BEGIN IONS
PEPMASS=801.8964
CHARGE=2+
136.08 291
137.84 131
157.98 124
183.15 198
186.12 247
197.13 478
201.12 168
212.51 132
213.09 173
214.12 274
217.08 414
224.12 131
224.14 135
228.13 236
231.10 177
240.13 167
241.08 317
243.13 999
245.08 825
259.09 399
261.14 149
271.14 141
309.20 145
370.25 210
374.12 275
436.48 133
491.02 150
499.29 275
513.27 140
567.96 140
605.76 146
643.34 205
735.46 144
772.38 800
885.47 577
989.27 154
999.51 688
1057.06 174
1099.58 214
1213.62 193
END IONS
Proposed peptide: KQLESGELNVDEEL
P(correct): 99%
Mods: none
Calculated monoisotopic mass: 1601.7784 Da
Mass error: -0.1 ppm
Source protein: SRRM2 protein homolog rsr-2 (rsr-2, Q9U213)
Observed mass: 1601.778 Da
Fragment ions: [(261.14, "y(2)"), (370.25, "b(3)"), (499.29, "b(4)"), (643.34, "b(6)"), (772.38, "b(7)"), (885.47, "b(8)"), (999.51, "b(9)"), (1213.62, "b(11)"), (243.13, "y(2)-H2O"), (240.13, "b(2)-NH3"), (374.12, "int. DEE")]

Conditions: Sample source (organism): Caenorhabditis elegans. Sample conditions: strain: syp-4::ha(ie29); gfp::cosa-1(meIs8); genotype: HA-tagged SYP-4, GFP-tagged COSA-1; material: meiotic nuclei from germline; time: young adult (48 hours after L1); medium: peptone-enriched nematode growth medium with E. coli OP50; treatment: bait: anti-HA antibody (SYP-4::HA); extract: anti-HA immunoprecipitation, in-gel digestion. Digestion enzyme: chymotrypsin.